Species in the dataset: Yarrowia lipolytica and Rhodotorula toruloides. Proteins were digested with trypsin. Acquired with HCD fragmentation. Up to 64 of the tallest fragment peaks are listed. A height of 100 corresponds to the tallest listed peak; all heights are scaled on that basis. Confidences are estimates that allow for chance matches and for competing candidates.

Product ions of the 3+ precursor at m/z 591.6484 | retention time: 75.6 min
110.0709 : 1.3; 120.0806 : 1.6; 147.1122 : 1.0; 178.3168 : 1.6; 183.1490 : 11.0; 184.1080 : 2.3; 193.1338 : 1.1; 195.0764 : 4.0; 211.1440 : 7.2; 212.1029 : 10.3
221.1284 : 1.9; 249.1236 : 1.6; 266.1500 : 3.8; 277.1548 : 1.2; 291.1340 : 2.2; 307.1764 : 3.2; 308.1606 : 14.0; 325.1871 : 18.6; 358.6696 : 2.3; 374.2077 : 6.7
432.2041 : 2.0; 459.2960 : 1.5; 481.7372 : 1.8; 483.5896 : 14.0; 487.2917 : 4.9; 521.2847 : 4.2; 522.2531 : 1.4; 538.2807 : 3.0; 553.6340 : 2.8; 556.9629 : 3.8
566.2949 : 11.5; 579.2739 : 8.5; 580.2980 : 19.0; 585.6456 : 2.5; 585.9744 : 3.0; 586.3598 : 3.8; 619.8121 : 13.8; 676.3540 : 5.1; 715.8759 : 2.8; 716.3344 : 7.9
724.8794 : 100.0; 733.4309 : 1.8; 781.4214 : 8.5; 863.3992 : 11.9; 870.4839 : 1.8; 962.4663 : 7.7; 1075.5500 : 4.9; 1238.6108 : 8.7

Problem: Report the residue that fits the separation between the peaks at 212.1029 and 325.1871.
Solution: Between the peaks lies a gap of 113.0842, matching leucine or isoleucine (L/I), for which the residue mass is 113.0841.

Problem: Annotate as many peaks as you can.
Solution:
- y1 +K, 147.1122
- y6, 522.2531
- y7 +G, 579.2739
- y8 +H, 716.3344
- y8^2, 358.6696
- y9 +F, 863.3992
- y9^2, 432.2041
- y10 +V, 962.4663
- y10^2, 481.7372
- y11 +L, 1075.5500
- y11^2, 538.2807
- y12 +Y, 1238.6108
- y12^2, 619.8121
- y13^2 +I, 676.3540
- y14^2 +P, 724.8794
- y14^3, 483.5896
- y15^2 +L, 781.4214
- y15^3, 521.2847
- y16^3 +P, 553.6340
- b2 +NP, 212.1029
- b3 +L, 325.1871
- y14-18^2, 715.8759
- b2-17, 195.0764
- b3-18, 307.1764
- b3-17, 308.1606
- a2, 184.1080
- p-18^3, 585.6456
- p-17^3, 585.9744
- int. PL-28, 183.1490
- int. PL, 211.1440
- int. IY, 277.1548
- int. PIY, 374.2077
- int. LPIY, 487.2917
- int. PIYLV, 586.3598
- int. PIYLVF, 733.4309
- imm(H), 110.0709
- imm(F), 120.0806

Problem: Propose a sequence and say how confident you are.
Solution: NPLPIYLVFHGGSGSSK (0.99)